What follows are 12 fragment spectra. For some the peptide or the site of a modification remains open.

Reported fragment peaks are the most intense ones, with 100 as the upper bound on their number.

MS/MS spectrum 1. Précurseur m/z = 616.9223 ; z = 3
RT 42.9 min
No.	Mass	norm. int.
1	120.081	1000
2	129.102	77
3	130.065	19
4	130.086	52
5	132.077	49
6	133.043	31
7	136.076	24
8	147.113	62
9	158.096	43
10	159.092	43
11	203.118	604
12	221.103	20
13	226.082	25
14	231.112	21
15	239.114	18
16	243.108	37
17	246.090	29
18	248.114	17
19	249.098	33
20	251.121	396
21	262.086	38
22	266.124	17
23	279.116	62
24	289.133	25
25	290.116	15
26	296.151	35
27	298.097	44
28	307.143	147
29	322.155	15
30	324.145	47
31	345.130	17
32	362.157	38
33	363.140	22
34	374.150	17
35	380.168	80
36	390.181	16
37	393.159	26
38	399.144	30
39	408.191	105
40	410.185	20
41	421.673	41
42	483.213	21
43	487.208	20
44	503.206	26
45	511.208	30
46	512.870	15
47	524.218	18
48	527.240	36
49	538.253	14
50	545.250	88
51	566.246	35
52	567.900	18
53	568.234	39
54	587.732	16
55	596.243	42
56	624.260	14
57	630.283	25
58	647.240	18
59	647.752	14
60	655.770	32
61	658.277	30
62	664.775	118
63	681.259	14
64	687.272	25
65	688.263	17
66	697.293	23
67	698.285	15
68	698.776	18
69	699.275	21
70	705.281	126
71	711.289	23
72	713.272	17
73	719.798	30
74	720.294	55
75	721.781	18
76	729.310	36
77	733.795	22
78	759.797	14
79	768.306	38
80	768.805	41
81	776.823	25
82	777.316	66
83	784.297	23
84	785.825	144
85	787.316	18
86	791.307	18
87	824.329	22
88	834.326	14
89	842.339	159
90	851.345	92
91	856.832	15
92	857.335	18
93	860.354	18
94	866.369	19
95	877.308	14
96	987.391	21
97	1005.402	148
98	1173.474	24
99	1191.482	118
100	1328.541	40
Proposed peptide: FMNQHWYHC[Carbamidomethyl]HTC[Carbamidomethyl]K
Estimated confidence: high, 99%
Other contenders: none found
PTMs: carbamidomethylation on C9 and carbamidomethylation on C12 | Bond coverage: 12 of 12 | Stretches of unproven order: none
Matched peaks: immonium F at 120.08 | y1-H2O at 129.10 | y1-NH3 at 130.09 | immonium C(cam) at 133.04 | immonium Y at 136.08 | y1 at 147.11 | immonium W at 159.09 | HT-H2O internal at 221.10 | HT internal at 239.11 | NQ internal at 243.11 | MN internal at 246.09 | a2 at 251.12 | TC[Carbamidomethyl] internal at 262.09 | QH internal at 266.12 | b2 at 279.12 | y2-H2O at 289.13 | y2-NH3 at 290.12 | HW-CO internal at 296.15 | HC[Carbamidomethyl] internal at 298.10 | y2 at 307.14 | HW internal at 324.15 | MNQ internal at 374.15 | NQH internal at 380.17 | y3-H2O at 390.18 | b3 at 393.16 | C[Carbamidomethyl]HT internal at 399.14 | y3 at 408.19 | y6 2+ at 421.67 | HWY internal at 487.21 | y7 2+ at 503.21 | MNQH internal at 511.21 | y11 3+ at 524.22 | y4-H2O at 527.24 | y4 at 545.25 | NQHW internal at 566.25 | y12 3+ at 567.90 | y8-NH3 2+ at 587.73 | y8 2+ at 596.24 | a5 at 630.28 | WYHC[Carbamidomethyl] internal at 647.24 | y9-H2O 2+ at 655.77 | b5 at 658.28 | y9 2+ at 664.78 | y5-H2O at 687.27 | y5 at 705.28 | y10-H2O 2+ at 719.80 | y10-NH3 2+ at 720.29 | y11-H2O 2+ at 776.82 | y11-NH3 2+ at 777.32 | y11 2+ at 785.83 | y6-H2O at 824.33 | y6 at 842.34 | y12 2+ at 851.35 | y7-H2O at 987.39 | y7 at 1005.40 | y8-H2O at 1173.47 | y8 at 1191.48 | y9 at 1328.54

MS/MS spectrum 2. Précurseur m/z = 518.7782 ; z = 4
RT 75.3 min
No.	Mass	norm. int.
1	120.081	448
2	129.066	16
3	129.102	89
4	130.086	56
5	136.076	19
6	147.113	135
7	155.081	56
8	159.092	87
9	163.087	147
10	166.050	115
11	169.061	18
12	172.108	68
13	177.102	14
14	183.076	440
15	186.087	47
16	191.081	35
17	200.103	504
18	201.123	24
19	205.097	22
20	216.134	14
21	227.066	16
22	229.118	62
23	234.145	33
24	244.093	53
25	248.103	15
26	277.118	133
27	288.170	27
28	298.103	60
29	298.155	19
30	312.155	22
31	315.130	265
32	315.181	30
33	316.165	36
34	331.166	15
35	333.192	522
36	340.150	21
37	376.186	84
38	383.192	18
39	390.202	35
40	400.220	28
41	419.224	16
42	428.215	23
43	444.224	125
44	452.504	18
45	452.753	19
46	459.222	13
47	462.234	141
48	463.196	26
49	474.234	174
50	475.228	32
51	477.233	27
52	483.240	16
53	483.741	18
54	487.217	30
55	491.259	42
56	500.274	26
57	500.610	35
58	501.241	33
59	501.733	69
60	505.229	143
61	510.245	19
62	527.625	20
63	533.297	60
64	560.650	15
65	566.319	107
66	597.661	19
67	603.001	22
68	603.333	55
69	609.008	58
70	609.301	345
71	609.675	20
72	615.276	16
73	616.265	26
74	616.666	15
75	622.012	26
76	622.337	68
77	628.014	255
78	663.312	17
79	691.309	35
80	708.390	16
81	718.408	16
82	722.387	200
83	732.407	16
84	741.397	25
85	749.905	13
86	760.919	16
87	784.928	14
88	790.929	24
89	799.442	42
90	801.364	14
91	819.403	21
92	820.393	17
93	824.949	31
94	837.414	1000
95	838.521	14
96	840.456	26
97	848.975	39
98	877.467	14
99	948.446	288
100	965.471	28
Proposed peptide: [Carbamyl]-FGQVVSTRILRDTHGQSK
Estimated confidence: fairly high, 85%
Other contenders: none found
PTMs: carbamylation on the N-terminus | Bond coverage: 9 of 17 | Stretches of unproven order: S6-D12, T13-H14, G15-Q16
Matched peaks: immonium F at 120.08 | y1-H2O at 129.10 | y1-NH3 at 130.09 | y1 at 147.11 | a1 at 163.09 | b1 at 191.08 | y2-H2O at 216.13 | y2 at 234.15 | b2 at 248.10 | y4 at 419.22 | b4 at 475.23 | y13 3+ at 500.27 | y13 3+ iso1 at 500.61 | RDTH internal at 510.25 | y14 3+ at 533.30 | y15 3+ at 566.32 | y16 3+ at 609.01 | y17 3+ at 628.01 | b12 2+ at 708.39 | y13-NH3 2+ at 741.40 | y13 2+ at 749.91 | y14-NH3 2+ at 790.93 | y14 2+ at 799.44 | y15-NH3 2+ at 840.46 | y15 2+ at 848.98

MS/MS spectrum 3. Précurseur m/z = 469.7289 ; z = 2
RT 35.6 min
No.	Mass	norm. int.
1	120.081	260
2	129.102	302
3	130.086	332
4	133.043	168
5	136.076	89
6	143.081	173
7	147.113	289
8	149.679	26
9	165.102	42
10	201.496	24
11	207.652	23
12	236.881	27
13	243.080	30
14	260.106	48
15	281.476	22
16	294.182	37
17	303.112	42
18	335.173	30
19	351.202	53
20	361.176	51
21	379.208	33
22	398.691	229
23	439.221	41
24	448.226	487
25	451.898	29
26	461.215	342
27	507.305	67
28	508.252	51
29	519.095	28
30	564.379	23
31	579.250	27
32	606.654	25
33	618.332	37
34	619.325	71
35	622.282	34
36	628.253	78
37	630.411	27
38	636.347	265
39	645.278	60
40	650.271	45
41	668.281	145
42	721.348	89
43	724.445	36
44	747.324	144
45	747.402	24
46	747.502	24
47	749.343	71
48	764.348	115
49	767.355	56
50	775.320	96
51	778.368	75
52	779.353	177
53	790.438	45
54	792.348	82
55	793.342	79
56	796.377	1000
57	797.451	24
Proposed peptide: [Carbamyl]-VC[Carbamidomethyl]ERGFK
Estimated confidence: medium, 80%
Other contenders: none found
Matched peaks: immonium F at 120.08 | y1-H2O at 129.10 | y1-NH3 at 130.09 | immonium C(cam) at 133.04 | b1 at 143.08 | y1 at 147.11 | y2 at 294.18 | b2 at 303.11 | y3 at 351.20 | y6 2+ at 398.69 | p-NH3 2+ at 461.22 | y4 at 507.31 | y5-H2O at 618.33 | y5-NH3 at 619.33 | b5-NH3 at 628.25 | y5 at 636.35 | b5 at 645.28 | a6 at 764.35 | b6-NH3 at 775.32 | y6-H2O at 778.37 | y6-NH3 at 779.35 | b6 at 792.35 | y6 at 796.38

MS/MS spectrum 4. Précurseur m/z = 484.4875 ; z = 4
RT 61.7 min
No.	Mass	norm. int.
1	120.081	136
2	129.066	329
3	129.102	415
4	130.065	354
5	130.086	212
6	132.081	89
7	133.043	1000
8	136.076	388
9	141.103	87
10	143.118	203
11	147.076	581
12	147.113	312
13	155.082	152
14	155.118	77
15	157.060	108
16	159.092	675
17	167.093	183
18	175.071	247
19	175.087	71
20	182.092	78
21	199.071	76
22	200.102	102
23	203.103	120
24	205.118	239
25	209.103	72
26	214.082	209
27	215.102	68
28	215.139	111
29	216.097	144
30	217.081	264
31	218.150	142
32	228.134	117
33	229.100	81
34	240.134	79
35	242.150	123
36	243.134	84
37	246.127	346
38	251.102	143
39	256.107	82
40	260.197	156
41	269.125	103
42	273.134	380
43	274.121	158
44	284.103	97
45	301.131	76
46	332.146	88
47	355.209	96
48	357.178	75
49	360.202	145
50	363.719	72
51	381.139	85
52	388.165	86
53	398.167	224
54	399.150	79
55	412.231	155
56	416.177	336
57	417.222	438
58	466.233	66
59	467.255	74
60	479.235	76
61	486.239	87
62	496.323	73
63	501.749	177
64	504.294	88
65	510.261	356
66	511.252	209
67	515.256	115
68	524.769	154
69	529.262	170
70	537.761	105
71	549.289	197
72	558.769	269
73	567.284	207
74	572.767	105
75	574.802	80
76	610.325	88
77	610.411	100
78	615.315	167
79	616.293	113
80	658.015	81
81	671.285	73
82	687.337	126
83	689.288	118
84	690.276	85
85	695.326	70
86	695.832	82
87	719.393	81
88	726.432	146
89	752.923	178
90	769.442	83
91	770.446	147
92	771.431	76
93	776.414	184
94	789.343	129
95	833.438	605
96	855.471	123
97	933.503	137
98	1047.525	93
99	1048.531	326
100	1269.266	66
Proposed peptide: QASEIC[Carbamidomethyl]INWGGGLHH[Carbamidomethyl]AK
Estimated confidence: low, 50%
Other contenders: QASEIC[Carbamidomethyl]INWGGGLH[Carbamidomethyl]HAK (very low, 25%)
Positional isomers that this scan does not fully resolve.
Matched peaks under the best match: y1-H2O at 129.10 | y1-NH3 at 130.09 | immonium C(cam) at 133.04 | y1 at 147.11 | immonium W at 159.09 | b2-H2O at 182.09 | b2 at 200.10 | y2 at 218.15 | GGL internal at 228.13 | b3-H2O at 269.13 | WGG internal at 301.13 | y6 2+ at 360.20 | C[Carbamidomethyl]IN internal at 388.17 | b4-H2O at 398.17 | b4-NH3 at 399.15 | y3 at 412.23 | b4 at 416.18 | y8 2+ at 417.22 | y9-NH3 2+ at 501.75 | y9 2+ at 510.26 | b5-H2O at 511.25 | b5 at 529.26 | y4 at 549.29 | y10-NH3 2+ at 558.77 | y10 2+ at 567.28 | y11-NH3 2+ at 615.32 | b6-H2O at 671.29 | b6 at 689.29 | y12-NH3 2+ at 695.33 | y12-NH3 2+ iso1 at 695.83 | y6 at 719.39 | y7 at 776.41 | y8 at 833.44

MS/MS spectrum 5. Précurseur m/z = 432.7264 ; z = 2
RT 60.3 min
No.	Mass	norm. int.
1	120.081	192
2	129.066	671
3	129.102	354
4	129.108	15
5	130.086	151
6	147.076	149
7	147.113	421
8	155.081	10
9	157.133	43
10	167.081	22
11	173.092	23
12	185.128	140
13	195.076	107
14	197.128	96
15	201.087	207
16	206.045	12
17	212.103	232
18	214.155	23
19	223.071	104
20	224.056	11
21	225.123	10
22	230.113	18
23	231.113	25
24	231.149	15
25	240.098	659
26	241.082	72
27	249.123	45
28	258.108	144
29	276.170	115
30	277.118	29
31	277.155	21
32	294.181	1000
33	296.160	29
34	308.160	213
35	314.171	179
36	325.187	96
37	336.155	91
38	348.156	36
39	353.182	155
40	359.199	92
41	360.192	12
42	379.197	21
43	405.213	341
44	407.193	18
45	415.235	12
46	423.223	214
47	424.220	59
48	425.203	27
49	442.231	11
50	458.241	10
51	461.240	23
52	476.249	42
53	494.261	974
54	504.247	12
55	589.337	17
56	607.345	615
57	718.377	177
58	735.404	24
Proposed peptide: EQIAEFK
Estimated confidence: high, 99%
Other contenders: none found
PTMs: none | Bond coverage: 6 of 6 | Stretches of unproven order: none
Matched peaks: immonium F at 120.08 | y1-H2O at 129.10 | y1-NH3 at 130.09 | y1 at 147.11 | IA-CO internal at 157.13 | AE-CO internal at 173.09 | IA internal at 185.13 | AE internal at 201.09 | a2 at 230.11 | b2-H2O at 240.10 | b2-NH3 at 241.08 | EF-CO internal at 249.12 | b2 at 258.11 | y2-H2O at 276.17 | EF internal at 277.12 | y2-NH3 at 277.16 | y2 at 294.18 | IAE-H2O internal at 296.16 | IAE internal at 314.17 | AEF internal at 348.16 | b3-H2O at 353.18 | y6-H2O 2+ at 359.20 | y3-H2O at 405.21 | y3 at 423.22 | b4-NH3 at 425.20 | b4 at 442.23 | IAEF internal at 461.24 | y4-H2O at 476.25 | y4 at 494.26 | y5-H2O at 589.34 | y5 at 607.35 | y6-NH3 at 718.38 | y6 at 735.40

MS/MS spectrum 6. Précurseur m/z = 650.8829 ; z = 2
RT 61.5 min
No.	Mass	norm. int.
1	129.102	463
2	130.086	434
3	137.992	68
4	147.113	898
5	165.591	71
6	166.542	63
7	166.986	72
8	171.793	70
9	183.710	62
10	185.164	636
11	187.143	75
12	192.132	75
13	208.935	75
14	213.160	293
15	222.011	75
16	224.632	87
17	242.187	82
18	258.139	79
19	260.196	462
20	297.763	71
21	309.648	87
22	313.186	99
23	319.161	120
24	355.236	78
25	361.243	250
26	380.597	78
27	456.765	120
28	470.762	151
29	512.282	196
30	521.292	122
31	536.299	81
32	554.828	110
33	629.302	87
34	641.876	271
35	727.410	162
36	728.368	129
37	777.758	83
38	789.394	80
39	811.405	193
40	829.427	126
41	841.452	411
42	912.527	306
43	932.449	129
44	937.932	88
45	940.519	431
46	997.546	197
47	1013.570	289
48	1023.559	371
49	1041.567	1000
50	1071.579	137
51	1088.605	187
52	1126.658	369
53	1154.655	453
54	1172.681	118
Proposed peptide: LVAARSENVTIK
Estimated confidence: high, 99%
Other contenders: none found
PTMs: none | Bond coverage: 7 of 11 | Stretches of unproven order: L1-V2, R5-E7
Matched peaks: y1-H2O at 129.10 | y1-NH3 at 130.09 | y1 at 147.11 | a2 at 185.16 | b2 at 213.16 | y2-H2O at 242.19 | y2 at 260.20 | b4 at 355.24 | y3 at 361.24 | b9 2+ at 470.76 | b10-H2O 2+ at 512.28 | b10 2+ at 521.29 | y10-NH3 2+ at 536.30 | p-H2O 2+ at 641.88 | b7 at 727.41 | b8 at 841.45 | a9 at 912.53 | b9 at 940.52 | a10 at 1013.57 | b10-H2O at 1023.56 | b10 at 1041.57 | y10-NH3 at 1071.58 | y10 at 1088.61 | a11 at 1126.66 | b11 at 1154.66

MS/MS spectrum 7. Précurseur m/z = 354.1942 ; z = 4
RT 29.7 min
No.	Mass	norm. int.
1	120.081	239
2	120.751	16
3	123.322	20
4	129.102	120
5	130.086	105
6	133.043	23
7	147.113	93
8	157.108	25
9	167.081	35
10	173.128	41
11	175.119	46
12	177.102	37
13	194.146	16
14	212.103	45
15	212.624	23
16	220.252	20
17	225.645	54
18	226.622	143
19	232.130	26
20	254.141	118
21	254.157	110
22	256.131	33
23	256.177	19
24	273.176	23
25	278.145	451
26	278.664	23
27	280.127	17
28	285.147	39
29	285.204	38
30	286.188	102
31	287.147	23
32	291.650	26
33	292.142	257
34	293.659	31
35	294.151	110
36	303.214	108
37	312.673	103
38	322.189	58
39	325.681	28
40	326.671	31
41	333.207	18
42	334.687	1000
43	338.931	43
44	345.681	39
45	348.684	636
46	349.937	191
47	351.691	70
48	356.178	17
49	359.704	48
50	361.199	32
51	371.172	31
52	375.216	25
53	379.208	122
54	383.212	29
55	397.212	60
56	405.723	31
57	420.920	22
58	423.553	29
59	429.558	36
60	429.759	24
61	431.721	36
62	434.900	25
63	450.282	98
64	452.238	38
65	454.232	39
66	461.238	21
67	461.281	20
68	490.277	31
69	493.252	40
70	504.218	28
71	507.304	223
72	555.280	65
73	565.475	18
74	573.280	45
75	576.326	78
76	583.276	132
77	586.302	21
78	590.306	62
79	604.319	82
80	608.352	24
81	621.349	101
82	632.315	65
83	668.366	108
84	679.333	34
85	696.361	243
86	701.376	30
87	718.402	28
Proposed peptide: [Carbamidomethyl]-TRHMLPNGFRK
Estimated confidence: low, 50%
Other contenders: TRH[Carbamidomethyl]MLPNGFRK (very low, 20%)
Positional isomers that this scan does not fully resolve.
Matched peaks under the best match: immonium F at 120.08 | y1-H2O at 129.10 | y1-NH3 at 130.09 | y1 at 147.11 | PN internal at 212.10 | y3 2+ at 225.65 | b3 2+ at 226.62 | y4 2+ at 254.16 | y2-H2O at 285.20 | y2-NH3 at 286.19 | b4 2+ at 292.14 | y2 at 303.21 | b5 2+ at 348.68 | p-NH3 4+ at 349.94 | y6 2+ at 359.70 | GFR internal at 361.20 | b6 2+ at 397.21 | y3 at 450.28 | b3 at 452.24 | b7 2+ at 454.23 | y4-NH3 at 490.28 | y4 at 507.30 | a4 at 555.28 | b4 at 583.28 | y5-NH3 at 604.32 | y5 at 621.35 | a5 at 668.37 | b5-NH3 at 679.33 | b5 at 696.36 | y6-NH3 at 701.38 | y6 at 718.40

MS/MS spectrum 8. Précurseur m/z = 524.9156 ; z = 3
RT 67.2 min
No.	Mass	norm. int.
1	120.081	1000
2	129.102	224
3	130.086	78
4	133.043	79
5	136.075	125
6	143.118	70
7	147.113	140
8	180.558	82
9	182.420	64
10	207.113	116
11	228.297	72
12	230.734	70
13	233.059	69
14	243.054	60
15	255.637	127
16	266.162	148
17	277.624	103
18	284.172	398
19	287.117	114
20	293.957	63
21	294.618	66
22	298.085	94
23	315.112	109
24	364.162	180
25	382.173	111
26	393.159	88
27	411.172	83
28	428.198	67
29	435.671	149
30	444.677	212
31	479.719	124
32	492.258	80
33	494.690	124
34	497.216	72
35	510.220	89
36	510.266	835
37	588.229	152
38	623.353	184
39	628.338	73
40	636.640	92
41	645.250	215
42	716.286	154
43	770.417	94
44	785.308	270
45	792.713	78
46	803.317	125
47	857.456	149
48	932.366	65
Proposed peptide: [Carbamidomethyl]-C[Carbamidomethyl]PLC[Carbamidomethyl]GASFLPEHK
Estimated confidence: medium, 75%
Other contenders: none found
Matched peaks: immonium F at 120.08 | y1-H2O at 129.10 | y1-NH3 at 130.09 | immonium C(cam) at 133.04 | y1 at 147.11 | y3 2+ at 207.11 | y4 2+ at 255.64 | y2-H2O at 266.16 | y2 at 284.17 | a2 at 287.12 | b2 at 315.11 | PEH internal at 364.16 | b3 at 428.20 | y4-H2O at 492.26 | y4 at 510.27 | b4 at 588.23 | y5 at 623.35 | b5 at 645.25 | b6 at 716.29 | y6 at 770.42 | b7-H2O at 785.31 | b7 at 803.32 | y7 at 857.46 | b8-H2O at 932.37

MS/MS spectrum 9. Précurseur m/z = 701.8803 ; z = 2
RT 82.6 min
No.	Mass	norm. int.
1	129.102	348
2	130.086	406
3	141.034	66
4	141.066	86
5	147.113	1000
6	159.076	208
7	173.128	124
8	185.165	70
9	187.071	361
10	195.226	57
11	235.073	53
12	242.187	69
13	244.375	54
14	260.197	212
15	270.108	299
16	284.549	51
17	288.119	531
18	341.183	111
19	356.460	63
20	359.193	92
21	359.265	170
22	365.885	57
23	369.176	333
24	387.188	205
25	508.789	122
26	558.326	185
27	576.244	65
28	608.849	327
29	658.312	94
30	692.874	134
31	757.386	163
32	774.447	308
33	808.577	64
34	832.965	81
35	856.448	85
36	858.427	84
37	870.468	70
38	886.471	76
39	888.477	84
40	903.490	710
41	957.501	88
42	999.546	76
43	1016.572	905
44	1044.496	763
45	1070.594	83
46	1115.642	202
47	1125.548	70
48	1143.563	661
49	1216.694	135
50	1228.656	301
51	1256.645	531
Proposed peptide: GETVIESRGDVIK
Estimated confidence: high, 99%
Other contenders: none found
PTMs: none | Bond coverage: 8 of 12 | Stretches of unproven order: G1-E2, S7-D10
Matched peaks: y1-H2O at 129.10 | y1-NH3 at 130.09 | y1 at 147.11 | a2 at 159.08 | b2 at 187.07 | y2-H2O at 242.19 | y2 at 260.20 | b3-H2O at 270.11 | b3 at 288.12 | a4 at 359.19 | y3 at 359.27 | b4-H2O at 369.18 | b4 at 387.19 | y9 2+ at 508.79 | y10 2+ at 558.33 | y11 2+ at 608.85 | p-H2O 2+ at 692.87 | y7 at 774.45 | y8-NH3 at 886.47 | y8 at 903.49 | y9-NH3 at 999.55 | y9 at 1016.57 | b10 at 1044.50 | y10 at 1115.64 | b11-H2O at 1125.55 | b11 at 1143.56 | y11 at 1216.69 | a12 at 1228.66 | b12 at 1256.65

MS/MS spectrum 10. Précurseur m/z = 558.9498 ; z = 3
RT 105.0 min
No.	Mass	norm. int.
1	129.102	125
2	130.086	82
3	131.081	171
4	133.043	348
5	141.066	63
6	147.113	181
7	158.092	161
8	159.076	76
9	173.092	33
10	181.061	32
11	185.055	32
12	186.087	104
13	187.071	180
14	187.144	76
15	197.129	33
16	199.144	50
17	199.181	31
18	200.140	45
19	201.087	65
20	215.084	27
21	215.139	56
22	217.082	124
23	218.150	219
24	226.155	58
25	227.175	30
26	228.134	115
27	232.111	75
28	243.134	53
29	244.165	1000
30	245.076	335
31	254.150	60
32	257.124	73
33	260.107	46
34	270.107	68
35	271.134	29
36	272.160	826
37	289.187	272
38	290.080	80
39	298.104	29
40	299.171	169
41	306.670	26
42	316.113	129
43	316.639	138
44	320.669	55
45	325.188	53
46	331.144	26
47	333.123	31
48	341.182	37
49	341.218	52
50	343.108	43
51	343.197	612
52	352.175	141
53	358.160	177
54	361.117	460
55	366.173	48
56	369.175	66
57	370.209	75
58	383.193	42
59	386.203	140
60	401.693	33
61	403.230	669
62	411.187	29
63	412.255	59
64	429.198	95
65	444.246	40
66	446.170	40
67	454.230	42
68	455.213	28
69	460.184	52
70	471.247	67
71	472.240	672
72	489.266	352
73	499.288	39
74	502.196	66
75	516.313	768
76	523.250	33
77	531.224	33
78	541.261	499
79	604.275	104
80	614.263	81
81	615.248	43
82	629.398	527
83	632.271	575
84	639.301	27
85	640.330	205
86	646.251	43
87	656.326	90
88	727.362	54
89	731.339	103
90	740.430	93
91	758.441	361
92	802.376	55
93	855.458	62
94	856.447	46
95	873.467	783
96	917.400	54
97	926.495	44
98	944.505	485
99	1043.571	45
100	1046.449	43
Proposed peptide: [Carbamidomethyl]-TIAEC[Carbamidomethyl]VADELINAAK
Estimated confidence: medium, 65%
Other contenders: none found
Matched peaks: y1-H2O at 129.10 | y1-NH3 at 130.09 | a1 at 131.08 | immonium C(cam) at 133.04 | y1 at 147.11 | NA-CO internal at 158.09 | b1 at 159.08 | AE-CO internal at 173.09 | NA internal at 186.09 | AD internal at 187.07 | LI-CO internal at 199.18 | y2-H2O at 200.14 | AE internal at 201.09 | EL-CO internal at 215.14 | DE-CO internal at 217.08 | y2 at 218.15 | LI internal at 227.18 | IN internal at 228.13 | C[Carbamidomethyl]V-CO internal at 232.11 | EL internal at 243.13 | a2 at 244.17 | DE internal at 245.08 | b2-H2O at 254.15 | NAA internal at 257.12 | C[Carbamidomethyl]V internal at 260.11 | b2 at 272.16 | y3 at 289.19 | EC[Carbamidomethyl] internal at 290.08 | ADE-H2O internal at 298.10 | INA internal at 299.17 | ADE internal at 316.11 | b3-H2O at 325.19 | C[Carbamidomethyl]VA internal at 331.14 | LIN internal at 341.22 | AEC[Carbamidomethyl]-H2O internal at 343.11 | b3 at 343.20 | DEL internal at 358.16 | AEC[Carbamidomethyl] internal at 361.12 | INAA internal at 370.21 | y4-NH3 at 386.20 | y4 at 403.23 | LINA internal at 412.26 | ADEL internal at 429.20 | a4 at 444.25 | C[Carbamidomethyl]VAD internal at 446.17 | b4-H2O at 454.23 | AEC[Carbamidomethyl]V internal at 460.18 | DELI internal at 471.25 | b4 at 472.24 | y5-NH3 at 499.29 | y5 at 516.31 | a5 at 604.28 | b5-H2O at 614.26 | y6 at 629.40 | b5 at 632.27 | b6 at 731.34 | y7-H2O at 740.43 | y7 at 758.44 | b7 at 802.38 | y8-H2O at 855.46 | y8-NH3 at 856.45 | y8 at 873.47 | b8 at 917.40 | y9-H2O at 926.50 | y9 at 944.51 | y10 at 1043.57 | b9 at 1046.45

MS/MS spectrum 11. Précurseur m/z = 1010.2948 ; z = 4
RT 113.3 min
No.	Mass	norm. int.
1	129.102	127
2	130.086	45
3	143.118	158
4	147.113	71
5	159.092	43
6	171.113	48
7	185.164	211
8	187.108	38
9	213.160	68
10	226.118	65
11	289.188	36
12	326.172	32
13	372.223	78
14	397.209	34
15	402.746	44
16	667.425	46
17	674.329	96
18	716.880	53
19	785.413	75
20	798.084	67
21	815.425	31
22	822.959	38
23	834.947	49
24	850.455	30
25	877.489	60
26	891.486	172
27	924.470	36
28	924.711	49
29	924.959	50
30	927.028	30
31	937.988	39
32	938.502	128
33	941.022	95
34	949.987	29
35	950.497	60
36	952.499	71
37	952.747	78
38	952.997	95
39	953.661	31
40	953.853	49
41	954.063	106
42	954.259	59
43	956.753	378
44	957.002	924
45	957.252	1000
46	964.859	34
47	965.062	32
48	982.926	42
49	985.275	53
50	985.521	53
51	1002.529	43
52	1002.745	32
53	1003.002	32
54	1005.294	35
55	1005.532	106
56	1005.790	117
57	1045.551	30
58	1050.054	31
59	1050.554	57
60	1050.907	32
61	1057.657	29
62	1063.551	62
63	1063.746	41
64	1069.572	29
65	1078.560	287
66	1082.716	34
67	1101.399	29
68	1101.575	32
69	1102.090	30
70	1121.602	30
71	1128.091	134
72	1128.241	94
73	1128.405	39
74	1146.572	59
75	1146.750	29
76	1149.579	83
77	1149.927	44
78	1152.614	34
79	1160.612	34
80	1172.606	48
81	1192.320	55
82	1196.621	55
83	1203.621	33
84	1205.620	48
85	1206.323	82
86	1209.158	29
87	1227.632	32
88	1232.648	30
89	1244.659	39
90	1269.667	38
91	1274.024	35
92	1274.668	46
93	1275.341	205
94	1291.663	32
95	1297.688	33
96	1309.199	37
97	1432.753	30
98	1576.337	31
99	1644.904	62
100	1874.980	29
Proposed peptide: VIPIVHRLEQVSSGEHVGSLAENLLEALRSQPQC[Carbamidomethyl]AAK with an M+2 precursor
Estimated confidence: fairly high, 90%
Other contenders: none found
PTMs: carbamidomethylation on C34 | Bond coverage: 10 of 36 | Stretches of unproven order: V1-I2, P3-E9, Q10-E15, S19-L20, A21-Q31, P32-C34
Matched peaks: y1-H2O at 129.10 | y1-NH3 at 130.09 | y1 at 147.11 | a2 at 185.16 | b2 at 213.16 | y3 at 289.19 | y6 at 674.33 | y22 3+ at 798.08 | b15 2+ at 822.96 | b16 2+ at 891.49 | b17 2+ at 941.02 | y17 2+ at 949.99 | y17 2+ iso1 at 950.50 | y35 4+ at 956.75 | y35 4+ iso1 at 957.00 | y35 4+ iso2 at 957.25 | p-H2O 4+ at 1005.29 | p-NH3 4+ at 1005.53 | p-NH3 4+ iso1 at 1005.79 | y19 2+ at 1050.05 | y19 2+ iso1 at 1050.55 | b9 at 1057.66 | y20 2+ at 1078.56 | b31 3+ at 1121.60 | y21 2+ at 1128.09 | b22-H2O 2+ at 1160.61 | y22 2+ at 1196.62 | b24-NH3 2+ at 1274.67 | y35 3+ at 1275.34 | b15 at 1644.90

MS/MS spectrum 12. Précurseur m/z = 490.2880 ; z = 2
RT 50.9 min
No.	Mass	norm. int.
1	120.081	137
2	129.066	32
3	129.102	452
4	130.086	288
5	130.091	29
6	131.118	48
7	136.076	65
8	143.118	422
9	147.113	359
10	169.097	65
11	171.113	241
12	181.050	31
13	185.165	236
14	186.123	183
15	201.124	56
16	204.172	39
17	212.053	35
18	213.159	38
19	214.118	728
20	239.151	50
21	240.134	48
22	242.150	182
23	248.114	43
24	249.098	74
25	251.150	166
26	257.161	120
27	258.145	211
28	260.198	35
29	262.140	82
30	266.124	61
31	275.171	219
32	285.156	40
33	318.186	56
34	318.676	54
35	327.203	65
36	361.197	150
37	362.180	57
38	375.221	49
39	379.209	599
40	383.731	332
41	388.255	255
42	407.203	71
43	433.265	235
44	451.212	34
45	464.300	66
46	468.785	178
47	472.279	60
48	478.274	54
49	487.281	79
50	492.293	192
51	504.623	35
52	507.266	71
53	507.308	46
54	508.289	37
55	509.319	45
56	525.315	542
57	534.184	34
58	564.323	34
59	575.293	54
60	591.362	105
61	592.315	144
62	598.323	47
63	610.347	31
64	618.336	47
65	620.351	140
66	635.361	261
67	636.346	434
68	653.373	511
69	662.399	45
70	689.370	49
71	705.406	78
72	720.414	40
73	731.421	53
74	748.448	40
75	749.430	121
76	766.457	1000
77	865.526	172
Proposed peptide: [Carbamyl]-AVIQHLQK
Estimated confidence: fairly high, 90%
Other contenders: none found
PTMs: carbamylation on the N-terminus | Bond coverage: 7 of 7 | Stretches of unproven order: none
Matched peaks: y1-H2O at 129.10 | y1-NH3 at 130.09 | y1 at 147.11 | VI-CO internal at 185.17 | a2 at 186.12 | VI internal at 213.16 | b2 at 214.12 | IQ internal at 242.15 | HL internal at 251.15 | y2-H2O at 257.16 | y2-NH3 at 258.15 | QH internal at 266.12 | y2 at 275.17 | y5-NH3 2+ at 318.68 | b3 at 327.20 | y6-NH3 2+ at 375.22 | IQH internal at 379.21 | y6 2+ at 383.73 | y3 at 388.26 | y7 2+ at 433.27 | VIQH internal at 478.27 | IQHL internal at 492.29 | QHLQ internal at 507.27 | y4-NH3 at 508.29 | y4 at 525.32 | a5 at 564.32 | b5-NH3 at 575.29 | b5 at 592.32 | y5-NH3 at 636.35 | y5 at 653.37 | b6 at 705.41 | y6-NH3 at 749.43 | y6 at 766.46 | y7 at 865.53

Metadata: The sample comes from Trichoplusia ni. Cleaved with trypsin. How were the spectra acquired? On Orbitrap Exploris 480, using HCD.